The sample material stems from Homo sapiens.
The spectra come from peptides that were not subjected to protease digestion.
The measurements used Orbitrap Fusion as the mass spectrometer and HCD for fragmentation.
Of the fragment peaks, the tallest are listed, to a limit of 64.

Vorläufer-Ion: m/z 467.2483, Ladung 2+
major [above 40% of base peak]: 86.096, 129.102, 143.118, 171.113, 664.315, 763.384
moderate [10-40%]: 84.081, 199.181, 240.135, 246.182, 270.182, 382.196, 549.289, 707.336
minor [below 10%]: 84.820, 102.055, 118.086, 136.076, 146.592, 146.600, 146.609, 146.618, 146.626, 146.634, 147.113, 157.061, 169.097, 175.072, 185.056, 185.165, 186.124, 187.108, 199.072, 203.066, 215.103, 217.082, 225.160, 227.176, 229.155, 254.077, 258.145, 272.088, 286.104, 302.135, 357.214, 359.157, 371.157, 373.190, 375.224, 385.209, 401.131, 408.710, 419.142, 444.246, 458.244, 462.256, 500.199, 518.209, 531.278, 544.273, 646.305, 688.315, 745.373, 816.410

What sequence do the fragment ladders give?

A precursor at m/z 467.2483 with charge 2+ means a neutral mass of 932.482 Da.

Reading from the C-terminal end, the y series starts at water plus a proton (19.018):
y1 118.086: +99.068 = V
y2 246.182: +128.096 = K
y3 375.224: +129.042 = E
y4 462.256: +87.032 = S
y5 549.289: +87.033 = S
y6 664.315: +115.026 = D
y7 763.384: +99.069 = V
Taking the last y ion from MH+ leaves 170.11 = a gap that may be A + V, or G + L/I (this step gives no order)

b series, reading in from the N-terminus, initial value a proton (1.007):
b2 171.113: +170.106 = a gap that may be A + V, or G + L/I (this step gives no order)
b3 270.182: +99.069 = V
b4 385.209: +115.027 = D
b ion 688.315: +303.106 = residues not identified by this step
b ion 816.410: +128.095 = K
Delta (MH+ - H2O - last b): 99.07 = V

Reading, N- to C-terminus: (170.106 Da)VDSSEKV (unresolved stretches are given as masses).

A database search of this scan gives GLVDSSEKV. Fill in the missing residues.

The gap of 170.106 is GL, calculated 170.106.
Total: 932.481 Da calculated, 932.482 Da from the precursor.

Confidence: 99%
Assigned peaks: a2+ = 143.118 | y7+ = 763.384 | y6+ = 664.315 | Imm-L/I = 86.096 | b2+ = 171.113 | y5+ = 549.289 | y2+ = 246.182 | y7++ = 382.196 | Imm-K-NH3 = 84.081 | b3+ = 270.182 | internal EK-H2O = 240.135 | y6-H2O+ = 646.305 | internal VD = 215.103 | b8+ = 816.410 | y1+ = 118.086 | y4+ = 462.256 | precursor-H2O++ = 458.244 | y7-H2O+ = 745.373 | internal VD-CO = 187.108 | b8++ = 408.710 | b4+ = 385.209 | y2-NH3+ = 229.155 | b7+ = 688.315 | internal EK = 258.145 | y3+ = 375.224 | internal DSSE = 419.142 | y3-H2O+ = 357.214 | Imm-E = 102.055 | y4-H2O+ = 444.246 | internal SS = 175.072 | y7-H2O++ = 373.190 | internal DS = 203.066 | internal SE-H2O = 199.072 | internal SE = 217.082 | internal DS-H2O = 185.056 | internal SS-H2O = 157.061 | y5-H2O+ = 531.278 | internal VDS = 302.135